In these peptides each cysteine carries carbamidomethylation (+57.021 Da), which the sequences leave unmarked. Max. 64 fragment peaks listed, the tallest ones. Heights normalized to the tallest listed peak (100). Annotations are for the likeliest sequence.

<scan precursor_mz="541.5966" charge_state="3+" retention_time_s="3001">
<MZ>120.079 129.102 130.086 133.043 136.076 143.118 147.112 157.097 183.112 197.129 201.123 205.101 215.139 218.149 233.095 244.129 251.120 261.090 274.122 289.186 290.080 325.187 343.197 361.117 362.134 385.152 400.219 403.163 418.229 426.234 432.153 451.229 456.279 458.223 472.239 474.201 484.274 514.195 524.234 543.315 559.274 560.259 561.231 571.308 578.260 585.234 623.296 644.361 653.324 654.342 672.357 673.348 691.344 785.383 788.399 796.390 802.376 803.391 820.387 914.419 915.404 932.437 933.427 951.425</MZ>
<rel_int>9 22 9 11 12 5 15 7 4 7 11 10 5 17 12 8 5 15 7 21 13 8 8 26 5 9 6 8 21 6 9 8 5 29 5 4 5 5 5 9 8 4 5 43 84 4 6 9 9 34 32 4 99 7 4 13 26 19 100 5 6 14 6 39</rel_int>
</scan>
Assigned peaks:
m/z 129.102: y1-H2O
m/z 130.086: y1-NH3
m/z 133.043: immonium C(cam)
m/z 147.112: y1
m/z 197.129: int(IT-H2O)
m/z 201.123: y2-NH3
m/z 205.101: int(TM-CO)
m/z 215.139: int(IT)
m/z 218.149: y2
m/z 233.095: int(TM)
m/z 244.129: b2
m/z 261.090: int(ME)
m/z 274.122: int(LC)
m/z 289.186: y3
m/z 290.080: int(CE)
m/z 325.187: b3-H2O
m/z 343.197: b3
m/z 361.117: int(CEA)
m/z 362.134: int(TME)
m/z 385.152: int(ELC-H2O)
m/z 400.219: y4-H2O
m/z 403.163: int(ELC)
m/z 418.229: y4
m/z 432.153: int(CEAA)
m/z 456.279: int(KVDI)
m/z 458.223: b4
m/z 474.201: int(LCEA)
m/z 543.315: a5
m/z 561.231: y5-NH3
m/z 571.308: b5
m/z 578.260: y5
m/z 644.361: a6
m/z 654.342: b6-H2O
m/z 672.357: b6
m/z 691.344: y6
m/z 785.383: b7-H2O
m/z 802.376: y7-H2O
m/z 803.391: b7
m/z 820.387: y7
m/z 914.419: b8-H2O
m/z 915.404: b8-NH3
m/z 932.437: b8
m/z 951.425: y8
Top candidate: DKVDITMELCEAAK (99%)
Bonds covered: 12 of 13
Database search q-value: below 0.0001
Species: Sordaria macrospora
Neutral mass: 1621.768 Da

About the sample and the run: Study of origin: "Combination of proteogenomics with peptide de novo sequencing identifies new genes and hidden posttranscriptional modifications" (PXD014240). The sample derives from Sordaria macrospora. The sample: strain: R19027 (wild type); genotype: wild type; genome: PRJNA391581; material: mycelium; time: 7 days; medium: BMM liquid medium; method: trypsin digestion, pH 8. Enzymatic digestion was performed using trypsin.